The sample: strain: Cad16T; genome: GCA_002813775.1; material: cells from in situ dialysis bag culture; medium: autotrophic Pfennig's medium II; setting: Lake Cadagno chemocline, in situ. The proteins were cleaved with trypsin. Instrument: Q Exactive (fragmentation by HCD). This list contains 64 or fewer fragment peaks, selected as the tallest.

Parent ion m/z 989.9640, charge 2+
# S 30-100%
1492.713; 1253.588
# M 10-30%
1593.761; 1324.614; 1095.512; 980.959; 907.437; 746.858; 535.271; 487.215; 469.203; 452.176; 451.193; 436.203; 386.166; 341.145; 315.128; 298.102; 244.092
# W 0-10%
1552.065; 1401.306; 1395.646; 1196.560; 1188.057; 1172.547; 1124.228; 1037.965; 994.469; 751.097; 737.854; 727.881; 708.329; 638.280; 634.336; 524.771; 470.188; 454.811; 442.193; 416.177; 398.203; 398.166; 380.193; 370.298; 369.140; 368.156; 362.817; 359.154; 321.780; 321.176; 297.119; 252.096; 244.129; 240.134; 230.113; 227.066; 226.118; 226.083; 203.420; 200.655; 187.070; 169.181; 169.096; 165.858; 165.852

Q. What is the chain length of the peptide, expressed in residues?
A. 21 residues long.

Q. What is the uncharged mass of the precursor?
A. 1977.913 Da, which is the difference m/z − 1.00728 multiplied by 2.

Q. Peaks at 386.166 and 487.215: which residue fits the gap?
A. A difference of 101.049 is observed; it matches threonine (T), residue mass 101.048.

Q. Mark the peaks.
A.
321.18  y3 +SSK
436.20  y4 +D
535.27  y5 +V
634.34  y6 +V
907.44  y9 +SGE
994.47  y10 +S
1095.51  y11 +T
1196.56  y12 +T
1253.59  y13 +G
1324.61  y14 +A
1395.65  y15 +A
1492.71  y16 +P
746.86  y16²⁺
1593.76  y17 +T
244.09  b2 +QD
315.13  b3 +A
386.17  b4 +A
487.22  b5 +T
737.85  y16-H2O²⁺
226.08  b2-H2O
227.07  b2-NH3
297.12  b3-H2O
298.10  b3-NH3
368.16  b4-H2O
369.14  b4-NH3
469.20  b5-H2O
470.19  b5-NH3
638.28  b7-NH3
708.33  b8-H2O
980.96  p-H2O²⁺
169.10  PA internal
187.07  DA internal
226.12  AAT-H2O internal
230.11  AGT internal
240.13  PAA internal
244.13  AAT internal
359.15  DAAT internal
398.20  PAAGT internal

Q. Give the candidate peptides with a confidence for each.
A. QDAATPAAGTTSSGEVVDSSK (99%)

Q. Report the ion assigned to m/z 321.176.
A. The signal at m/z 321.176 corresponds to y3, namely the last 3 residues (SSK), charge 1+.

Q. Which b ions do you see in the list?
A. b2, b3, b4 and b5.

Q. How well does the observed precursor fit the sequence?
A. +0.4 ppm, based on a calculated m/z of 989.9636.

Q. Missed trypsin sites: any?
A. No site was missed.